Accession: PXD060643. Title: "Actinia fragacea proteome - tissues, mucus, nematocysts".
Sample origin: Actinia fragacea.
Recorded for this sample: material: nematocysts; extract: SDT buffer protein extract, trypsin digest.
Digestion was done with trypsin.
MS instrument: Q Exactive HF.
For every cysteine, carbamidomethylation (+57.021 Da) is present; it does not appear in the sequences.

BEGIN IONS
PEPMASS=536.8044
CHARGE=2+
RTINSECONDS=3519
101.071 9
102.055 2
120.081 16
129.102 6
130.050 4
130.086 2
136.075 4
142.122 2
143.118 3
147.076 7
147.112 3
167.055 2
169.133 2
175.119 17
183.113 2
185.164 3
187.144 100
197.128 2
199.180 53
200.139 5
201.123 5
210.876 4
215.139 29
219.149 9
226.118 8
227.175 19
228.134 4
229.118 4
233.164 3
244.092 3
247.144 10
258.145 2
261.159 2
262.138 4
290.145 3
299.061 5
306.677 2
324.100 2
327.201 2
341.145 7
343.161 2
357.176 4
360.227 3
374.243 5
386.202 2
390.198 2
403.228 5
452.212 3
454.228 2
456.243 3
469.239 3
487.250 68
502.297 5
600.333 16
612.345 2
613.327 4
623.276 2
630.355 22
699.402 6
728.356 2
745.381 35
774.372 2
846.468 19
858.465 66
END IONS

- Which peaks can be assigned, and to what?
    175.12 y1
  290.15 y2
  403.23 y3
  502.30 y4
  630.36 y5
  745.38 y6
  858.47 y7
  215.14 b2
  386.20 y3-NH3
  612.35 y5-H2O
  613.33 y5-NH3
  306.68 y5-H2O++
  728.36 y6-NH3
  197.13 b2-H2O
  187.14 a2
  199.18 int. II-CO
  200.14 int. QV-CO
  201.12 int. ID-CO
  227.18 int. II
  228.13 int. QV
  229.12 int. ID
  244.09 int. DQ
  343.16 int. DQV
  357.18 int. IDQ
  456.24 int. IDQV
  101.07 imm(Q)

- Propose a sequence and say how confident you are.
  TIIDQVLDR [confident]

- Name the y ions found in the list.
  y1, y2, y3, y4, y5, y6 and y7.

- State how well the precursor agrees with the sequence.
  Calculated m/z: 536.8035; error: +1.7 ppm.

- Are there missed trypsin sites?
  No missed cleavages.